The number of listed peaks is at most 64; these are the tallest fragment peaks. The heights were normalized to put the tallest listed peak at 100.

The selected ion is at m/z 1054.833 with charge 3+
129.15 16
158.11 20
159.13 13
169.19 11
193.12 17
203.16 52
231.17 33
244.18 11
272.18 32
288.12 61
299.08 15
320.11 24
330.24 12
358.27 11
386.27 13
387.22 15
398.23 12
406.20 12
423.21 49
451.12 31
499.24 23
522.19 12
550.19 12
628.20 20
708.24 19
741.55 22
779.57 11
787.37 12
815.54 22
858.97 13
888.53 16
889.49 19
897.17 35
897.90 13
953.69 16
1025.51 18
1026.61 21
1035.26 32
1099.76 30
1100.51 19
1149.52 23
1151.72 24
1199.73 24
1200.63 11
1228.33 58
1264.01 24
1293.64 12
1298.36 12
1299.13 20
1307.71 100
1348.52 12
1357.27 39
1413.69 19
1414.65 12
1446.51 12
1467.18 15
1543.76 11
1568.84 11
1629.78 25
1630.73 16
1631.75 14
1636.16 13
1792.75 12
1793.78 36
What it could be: {"MVGYVSAGTVEYLYSEDGS[-18.0106]FHFLELNPR": "uncertain, 45%", "MVGYVSAGTVEYLYSED[-18.0106]GSFHFLELNPR": "outside chance, 25%", "MVGYVSAGTVEYLYS[-18.0106]EDGSFHFLELNPR": "outside chance, 10%", "something else": "outside chance, 20%"}
The peaks do not settle the modification site.
Ion assignments for the leading candidate:
- 158.11: y1-NH3
- 203.16: a2
- 231.17: b2
- 272.18: y2
- 288.12: b3
- 386.27: y3
- 423.21: a4
- 451.12: b4
- 499.24: y4
- 522.19: a5
- 550.19: b5
- 628.20: y5
- 708.24: b7
- 741.55: y6
- 815.54: y14^2
- 888.53: y7
- 897.17: y15^2
- 953.69: y16^2
- 1025.51: y8
- 1035.26: y17^2
- 1099.76: y18^2
- 1149.52: y19^2
- 1199.73: y20^2
- 1228.33: y21^2
- 1264.01: y22^2
- 1413.69: y12
- 1414.65: y12 M+1
- 1446.51: b26^2
- 1467.18: y26^2
- 1629.78: y14
- 1630.73: y14 M+1
- 1792.75: y15

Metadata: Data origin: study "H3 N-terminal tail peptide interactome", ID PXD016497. The sample analysed here came from Xenopus laevis. Experimental condition: material: egg extract; extract: biotinylated H3.3 N-terminal tail peptide pull-down, streptavidin beads. The enzyme used for digestion was trypsin. MS instrument: Orbitrap Fusion | fragmentation: HCD. Fragments were measured at unit resolution, so match them within 0.5 m/z.